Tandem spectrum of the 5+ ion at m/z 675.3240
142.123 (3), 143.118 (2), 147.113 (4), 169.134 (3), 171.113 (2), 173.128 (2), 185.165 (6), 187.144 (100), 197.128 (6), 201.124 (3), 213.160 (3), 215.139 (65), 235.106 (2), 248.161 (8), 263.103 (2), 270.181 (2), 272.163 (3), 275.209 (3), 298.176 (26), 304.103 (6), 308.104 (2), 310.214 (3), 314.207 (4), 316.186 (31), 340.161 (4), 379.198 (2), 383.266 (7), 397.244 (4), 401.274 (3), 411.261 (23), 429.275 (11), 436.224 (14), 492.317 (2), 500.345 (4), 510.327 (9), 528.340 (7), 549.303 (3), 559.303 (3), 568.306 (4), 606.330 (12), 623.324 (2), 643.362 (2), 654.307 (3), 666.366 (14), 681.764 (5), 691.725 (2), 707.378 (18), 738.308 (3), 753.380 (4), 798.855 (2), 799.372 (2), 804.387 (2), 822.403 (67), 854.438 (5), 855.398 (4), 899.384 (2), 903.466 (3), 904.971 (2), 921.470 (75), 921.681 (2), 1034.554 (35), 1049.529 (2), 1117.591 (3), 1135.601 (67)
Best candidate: VSIHSLGHMSPVLSPQNLLSC[Carbamidomethyl]DTHNQQGC[Carbamidomethyl]R - uncertain
Fragment annotation: 899.384 is y7, 681.764 is y11(2+), 738.308 is y12(2+), 804.387 is y21(3+), 1049.529 is b10, 623.324 is b12(2+), 753.380 is b21(3+)
Probably mixed in: TLTIVDTGIGMTK (2+, m/z 675.37): 147.113 is y1, 215.139 is b2, 248.161 is y2, 316.186 is b3, 379.198 is y3, 436.224 is y4, 528.340 is b5, 549.303 is y5, 606.330 is y6, 643.362 is b6, 707.378 is y7, 822.403 is y8, 921.470 is y9, 1034.554 is y10, 1135.601 is y11

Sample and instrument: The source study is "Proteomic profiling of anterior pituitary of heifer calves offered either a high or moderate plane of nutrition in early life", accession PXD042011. The sample was sourced from Bos taurus. Sample conditions: material: anterior pituitary; treatment: high plane of nutrition; time: 21 weeks of age. Digestion of the proteins employed trypsin. The fragmentation method was HCD, and the measurements were made on Q Exactive HF.